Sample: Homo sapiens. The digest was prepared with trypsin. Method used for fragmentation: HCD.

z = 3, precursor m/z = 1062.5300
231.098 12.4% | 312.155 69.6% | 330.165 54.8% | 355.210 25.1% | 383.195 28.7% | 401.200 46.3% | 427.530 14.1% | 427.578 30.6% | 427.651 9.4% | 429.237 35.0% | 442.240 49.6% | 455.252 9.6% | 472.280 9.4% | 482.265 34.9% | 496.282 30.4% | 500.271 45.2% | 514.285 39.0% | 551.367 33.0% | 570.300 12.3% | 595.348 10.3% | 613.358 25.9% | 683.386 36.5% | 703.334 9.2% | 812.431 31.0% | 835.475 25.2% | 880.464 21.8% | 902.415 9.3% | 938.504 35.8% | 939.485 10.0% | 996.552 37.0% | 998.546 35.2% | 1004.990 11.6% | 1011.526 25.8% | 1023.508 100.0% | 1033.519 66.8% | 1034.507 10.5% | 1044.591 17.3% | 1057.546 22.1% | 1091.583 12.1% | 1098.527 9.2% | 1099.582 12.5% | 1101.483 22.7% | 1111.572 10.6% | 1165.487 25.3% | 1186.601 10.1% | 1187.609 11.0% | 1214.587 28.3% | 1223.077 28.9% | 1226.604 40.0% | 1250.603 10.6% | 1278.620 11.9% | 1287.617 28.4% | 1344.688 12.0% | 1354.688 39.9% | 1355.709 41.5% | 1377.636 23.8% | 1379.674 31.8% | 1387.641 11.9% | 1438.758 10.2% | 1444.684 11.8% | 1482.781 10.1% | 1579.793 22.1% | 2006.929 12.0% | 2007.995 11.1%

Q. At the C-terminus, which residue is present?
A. That is lysine (K).

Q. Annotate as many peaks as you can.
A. 355.210 y3 | 442.240 y4 | 570.300 y5 | 683.386 y6 | 812.431 y7 | 996.552 y9 | 1111.572 y10 | 1226.604 y11 | 1354.688 y12 | 1482.781 y13 | 1223.077 y22 2+ | 330.165 b3 | 429.237 b4 | 500.271 b5 | 613.358 b6 | 1278.620 y23-NH3 2+ | 312.155 b3-H2O | 482.265 b5-H2O | 595.348 b6-H2O | 455.252 b9-H2O 2+ | 472.280 a5

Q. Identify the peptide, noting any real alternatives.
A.
- VTEVALKGEGTEEAEC[+57.0215]KKDDALELQSHAK | 99%

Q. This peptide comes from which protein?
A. A-kinase anchor protein 12 (AKAP12, Q02952), residues 1299 to 1327.

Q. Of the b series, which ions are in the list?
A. b3, b4, b5 and b6.

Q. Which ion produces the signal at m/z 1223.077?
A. The signal at m/z 1223.077 corresponds to y22 2+, namely the last 22 residues (GEGTEEAECKKDDALELQSHAK), charge 2+.

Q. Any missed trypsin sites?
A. 3, on the C-terminal side of K7, K17 and K18.